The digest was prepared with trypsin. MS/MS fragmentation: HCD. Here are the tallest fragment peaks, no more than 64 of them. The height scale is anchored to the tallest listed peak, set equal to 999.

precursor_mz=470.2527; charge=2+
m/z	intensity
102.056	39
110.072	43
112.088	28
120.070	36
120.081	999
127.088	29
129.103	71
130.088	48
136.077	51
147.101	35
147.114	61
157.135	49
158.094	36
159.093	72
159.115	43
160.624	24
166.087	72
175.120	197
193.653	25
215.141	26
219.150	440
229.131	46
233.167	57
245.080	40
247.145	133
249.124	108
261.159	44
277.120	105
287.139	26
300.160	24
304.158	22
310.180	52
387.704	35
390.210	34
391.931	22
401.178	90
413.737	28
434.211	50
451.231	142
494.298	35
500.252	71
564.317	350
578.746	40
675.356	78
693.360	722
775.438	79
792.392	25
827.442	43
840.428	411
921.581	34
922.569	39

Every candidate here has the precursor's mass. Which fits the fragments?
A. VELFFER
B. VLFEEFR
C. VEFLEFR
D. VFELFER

VFELFER, listed as D.

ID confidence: 0.99
Ions assigned:
y1 175.120
y3 451.231
y4 564.317
y5 693.360
y6 840.428
b2 247.145
y1-NH3 158.094
y2-NH3 287.139
a2 219.150
int LF-CO 233.167
int FE-CO 249.124
int LF 261.159
int FE 277.120
imm. E 102.056
imm. R-NH3 112.088
imm. F 120.081